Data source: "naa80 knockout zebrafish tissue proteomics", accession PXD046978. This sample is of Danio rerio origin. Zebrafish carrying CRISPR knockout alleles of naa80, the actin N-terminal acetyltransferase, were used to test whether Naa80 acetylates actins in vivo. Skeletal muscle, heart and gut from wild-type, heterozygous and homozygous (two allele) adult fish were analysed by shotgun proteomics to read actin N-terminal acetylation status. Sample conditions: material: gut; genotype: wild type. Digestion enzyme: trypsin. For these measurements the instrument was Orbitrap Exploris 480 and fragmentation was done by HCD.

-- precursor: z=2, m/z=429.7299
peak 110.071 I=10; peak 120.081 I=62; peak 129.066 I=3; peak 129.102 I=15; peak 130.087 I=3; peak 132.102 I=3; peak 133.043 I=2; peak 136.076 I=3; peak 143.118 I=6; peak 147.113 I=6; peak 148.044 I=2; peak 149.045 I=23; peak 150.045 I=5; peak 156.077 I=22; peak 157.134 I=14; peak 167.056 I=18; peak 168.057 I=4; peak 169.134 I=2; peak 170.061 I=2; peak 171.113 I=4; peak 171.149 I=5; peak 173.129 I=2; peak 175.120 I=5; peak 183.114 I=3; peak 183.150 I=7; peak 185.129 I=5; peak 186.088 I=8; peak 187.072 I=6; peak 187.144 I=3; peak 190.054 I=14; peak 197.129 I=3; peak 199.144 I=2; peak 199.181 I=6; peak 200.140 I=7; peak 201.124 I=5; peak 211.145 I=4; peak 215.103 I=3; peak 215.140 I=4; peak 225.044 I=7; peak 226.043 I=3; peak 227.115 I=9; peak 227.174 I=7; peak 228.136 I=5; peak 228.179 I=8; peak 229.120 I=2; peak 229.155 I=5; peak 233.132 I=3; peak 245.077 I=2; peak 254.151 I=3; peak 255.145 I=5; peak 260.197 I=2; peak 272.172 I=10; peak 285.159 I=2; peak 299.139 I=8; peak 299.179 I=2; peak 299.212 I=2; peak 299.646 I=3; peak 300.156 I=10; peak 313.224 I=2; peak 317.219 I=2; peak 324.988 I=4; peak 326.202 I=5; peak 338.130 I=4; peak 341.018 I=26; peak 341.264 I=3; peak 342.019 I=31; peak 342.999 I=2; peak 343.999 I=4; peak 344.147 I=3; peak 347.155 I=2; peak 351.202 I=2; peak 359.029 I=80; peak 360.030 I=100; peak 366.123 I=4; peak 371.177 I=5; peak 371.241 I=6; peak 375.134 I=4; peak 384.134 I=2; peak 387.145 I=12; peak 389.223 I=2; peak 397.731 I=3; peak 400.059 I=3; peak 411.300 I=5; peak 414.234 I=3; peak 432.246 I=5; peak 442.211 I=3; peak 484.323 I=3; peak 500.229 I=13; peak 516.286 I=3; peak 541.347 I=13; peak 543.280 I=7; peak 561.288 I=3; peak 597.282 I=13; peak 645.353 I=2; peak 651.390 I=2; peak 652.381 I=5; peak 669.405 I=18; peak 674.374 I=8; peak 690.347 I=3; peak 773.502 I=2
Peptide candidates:
1. [+42.0106]-M[+15.9949]QGIVPR (high, 90%)
PTMs: acetylation on the N-terminus and oxidation on M1
Molecular formula: C36H63N11O11S
Calculated mass: 857.4429 Da
Share of listed intensity explained: 10%
Bond coverage: 6 of 6
Organism: Danio rerio
Order not fixed by the main ion series: none
Peak identities: y1 at 175.120, y2 at 272.172, y3 at 371.241, y4 at 484.323, y5 at 541.347, y6 at 669.405, b1 at 190.054, b3 at 375.134, y2-NH3 at 255.145, y6-NH3 at 652.381, prec-CH4SO++ at 397.731